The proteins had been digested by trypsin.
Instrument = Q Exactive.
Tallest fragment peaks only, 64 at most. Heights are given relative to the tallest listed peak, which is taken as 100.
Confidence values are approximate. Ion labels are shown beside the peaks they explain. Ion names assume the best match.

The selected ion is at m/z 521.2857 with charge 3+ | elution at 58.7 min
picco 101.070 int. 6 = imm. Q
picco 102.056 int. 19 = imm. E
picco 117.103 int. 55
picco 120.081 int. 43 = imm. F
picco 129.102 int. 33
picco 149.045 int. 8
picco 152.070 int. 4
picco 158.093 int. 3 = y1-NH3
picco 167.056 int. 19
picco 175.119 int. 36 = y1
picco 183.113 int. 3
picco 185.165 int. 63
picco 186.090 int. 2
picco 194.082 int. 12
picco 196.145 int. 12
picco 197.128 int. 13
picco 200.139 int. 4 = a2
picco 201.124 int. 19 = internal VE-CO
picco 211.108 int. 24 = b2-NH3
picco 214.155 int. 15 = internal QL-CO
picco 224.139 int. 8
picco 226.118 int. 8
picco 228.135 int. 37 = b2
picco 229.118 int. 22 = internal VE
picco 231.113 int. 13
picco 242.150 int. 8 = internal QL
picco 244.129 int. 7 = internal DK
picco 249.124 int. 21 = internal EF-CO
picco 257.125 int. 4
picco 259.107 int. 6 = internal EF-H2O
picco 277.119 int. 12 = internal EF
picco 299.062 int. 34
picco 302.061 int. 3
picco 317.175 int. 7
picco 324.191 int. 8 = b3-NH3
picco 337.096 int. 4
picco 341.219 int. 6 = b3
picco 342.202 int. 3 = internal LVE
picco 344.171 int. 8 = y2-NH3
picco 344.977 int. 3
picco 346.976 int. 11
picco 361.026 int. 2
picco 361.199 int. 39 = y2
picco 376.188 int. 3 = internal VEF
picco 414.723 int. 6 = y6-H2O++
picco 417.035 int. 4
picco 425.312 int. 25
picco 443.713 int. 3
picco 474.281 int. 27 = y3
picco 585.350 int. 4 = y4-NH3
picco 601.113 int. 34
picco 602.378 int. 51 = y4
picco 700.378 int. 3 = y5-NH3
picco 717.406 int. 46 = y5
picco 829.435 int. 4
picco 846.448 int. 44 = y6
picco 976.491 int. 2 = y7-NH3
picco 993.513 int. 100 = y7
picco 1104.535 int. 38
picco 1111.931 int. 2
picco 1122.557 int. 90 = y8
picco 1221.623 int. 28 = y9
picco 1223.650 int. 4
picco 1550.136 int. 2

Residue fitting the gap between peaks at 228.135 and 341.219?
Taking the difference yields 113.084, in agreement with leucine or isoleucine (L/I), residue mass 113.084.

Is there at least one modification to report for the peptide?
The answer is no.

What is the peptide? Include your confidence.
VQLVEFEDKIWR [99%]

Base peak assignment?
The m/z 993.513 peak is y7, meaning the last 7 residues (FEDKIWR), charge 1+.

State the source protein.
Plasmid pRiA4b Orf3-like domain-containing protein (TPHV1_210039, A0A0B7GYQ6, Treponema phagedenis), residues 9 to 20; the same sequence is also encoded elsewhere (other genes: 1).

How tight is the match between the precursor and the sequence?
Theory gives m/z 521.2840; the error is then +3.4 ppm.

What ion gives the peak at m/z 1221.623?
The signal at m/z 1221.623 corresponds to y9, namely the last 9 residues (VEFEDKIWR), charge 1+.